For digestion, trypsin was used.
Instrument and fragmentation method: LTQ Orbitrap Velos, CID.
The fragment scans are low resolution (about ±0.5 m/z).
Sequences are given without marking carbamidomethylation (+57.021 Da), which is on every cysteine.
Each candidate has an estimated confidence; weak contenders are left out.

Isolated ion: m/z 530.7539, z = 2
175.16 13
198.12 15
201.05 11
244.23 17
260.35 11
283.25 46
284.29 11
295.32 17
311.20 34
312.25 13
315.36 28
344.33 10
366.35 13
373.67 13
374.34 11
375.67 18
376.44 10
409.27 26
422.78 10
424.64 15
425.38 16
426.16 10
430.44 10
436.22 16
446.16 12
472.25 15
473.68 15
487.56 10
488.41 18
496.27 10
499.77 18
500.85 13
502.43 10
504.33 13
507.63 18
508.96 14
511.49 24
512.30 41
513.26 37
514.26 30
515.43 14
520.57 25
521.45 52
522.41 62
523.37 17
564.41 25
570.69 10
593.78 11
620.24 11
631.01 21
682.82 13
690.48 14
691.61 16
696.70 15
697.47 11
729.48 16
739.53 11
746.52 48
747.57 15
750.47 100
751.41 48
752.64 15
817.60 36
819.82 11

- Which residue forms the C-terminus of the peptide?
  R = arginine.

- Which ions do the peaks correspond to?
    175.16 y1
  283.25 a2
  311.20 b2
  436.22 y3
  521.45 prec-H2O^2
  564.41 y4
  739.53 b5
  750.47 y5
  751.41 y5 isotope

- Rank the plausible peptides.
  YFWQNFR
Est. probability: 95%
Close rivals: none

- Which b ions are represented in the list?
  b2 and b5.

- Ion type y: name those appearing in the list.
  y1, y3, y4 and y5.